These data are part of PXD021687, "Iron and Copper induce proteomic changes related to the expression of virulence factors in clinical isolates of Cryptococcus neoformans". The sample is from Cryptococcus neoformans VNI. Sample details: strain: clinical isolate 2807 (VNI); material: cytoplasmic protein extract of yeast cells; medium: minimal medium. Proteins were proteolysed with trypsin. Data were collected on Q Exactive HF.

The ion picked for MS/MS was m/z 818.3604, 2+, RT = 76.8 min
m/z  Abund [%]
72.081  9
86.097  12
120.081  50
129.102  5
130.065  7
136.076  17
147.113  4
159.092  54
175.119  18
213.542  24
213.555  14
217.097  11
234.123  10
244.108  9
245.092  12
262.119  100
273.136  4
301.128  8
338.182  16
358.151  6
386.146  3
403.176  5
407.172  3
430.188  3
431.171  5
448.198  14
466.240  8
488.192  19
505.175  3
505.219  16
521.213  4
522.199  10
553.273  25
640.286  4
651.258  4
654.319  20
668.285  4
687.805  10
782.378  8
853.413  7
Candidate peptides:
- FNWGYDAQTSQYR, very strong, 99%
Mods: none | Bonds covered: 11 of 12 | From protein: Hsp60-like protein (CNAG_03891, J9VJ21) | Residues: 507-519 | Taxon: Cryptococcus neoformans | Residues whose order the peaks leave open: F1-N2
Labelled peaks:
y1 175.12
y2 338.18
y3 466.24
y4 553.27
y5 654.32
y6 782.38
y7 853.41
y11++ 687.81
b2 262.12
b3 448.20
b4 505.22
b5 668.29
b2-H2O 244.11
b2-NH3 245.09
b3-H2O 430.19
b3-NH3 431.17
b4-NH3 488.19
b5-NH3 651.26
a2 234.12
a5 640.29
internal NW-CO 273.14
internal NW 301.13
internal NWG 358.15
internal WGY 407.17
internal NWGY 521.21
internal WGYD 522.20
imm. F 120.08
imm. Y 136.08
imm. W 159.09